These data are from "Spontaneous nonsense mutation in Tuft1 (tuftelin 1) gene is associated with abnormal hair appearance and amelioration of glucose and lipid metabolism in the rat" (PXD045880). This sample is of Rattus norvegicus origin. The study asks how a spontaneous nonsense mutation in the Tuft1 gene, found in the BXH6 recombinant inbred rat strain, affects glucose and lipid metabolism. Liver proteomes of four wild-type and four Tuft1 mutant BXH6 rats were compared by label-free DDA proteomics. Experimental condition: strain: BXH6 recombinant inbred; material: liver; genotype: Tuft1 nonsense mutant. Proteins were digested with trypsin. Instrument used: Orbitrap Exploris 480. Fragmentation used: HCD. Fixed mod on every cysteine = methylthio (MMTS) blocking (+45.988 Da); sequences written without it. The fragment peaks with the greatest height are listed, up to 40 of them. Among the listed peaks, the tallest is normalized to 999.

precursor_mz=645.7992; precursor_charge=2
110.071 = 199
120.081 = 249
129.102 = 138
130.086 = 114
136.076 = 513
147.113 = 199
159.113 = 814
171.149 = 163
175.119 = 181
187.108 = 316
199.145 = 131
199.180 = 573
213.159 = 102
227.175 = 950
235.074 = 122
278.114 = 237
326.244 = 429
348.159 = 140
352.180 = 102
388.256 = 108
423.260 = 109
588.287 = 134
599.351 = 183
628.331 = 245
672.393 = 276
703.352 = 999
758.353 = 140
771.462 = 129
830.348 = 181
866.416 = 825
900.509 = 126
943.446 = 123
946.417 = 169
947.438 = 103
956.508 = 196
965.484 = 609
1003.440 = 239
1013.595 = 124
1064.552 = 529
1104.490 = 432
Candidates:
#1 SVTGGMCSVYLK, probability 0.99
Mods: only the fixed ones
Molecular formula: C54H91N13O17S3
Mass error: +1.6 ppm
Cleavages seen: 6 of 11
Source protein: Transcription elongation factor SPT5 (Supt5h, A0A8I5ZR84)
Location: 1081-1092
Taxon: Rattus norvegicus
Order not shown by the fragments: S1-V2, G5-M6, C7-V9, Y10-L11
Explained peaks:
y1: 147.113
y3: 423.260
y6: 758.353
y8: 946.417
y9: 1003.440
y10: 1104.490
b2: 187.108
y1-H2O: 129.102
y1-NH3: 130.086
a2: 159.113
immonium Y: 136.076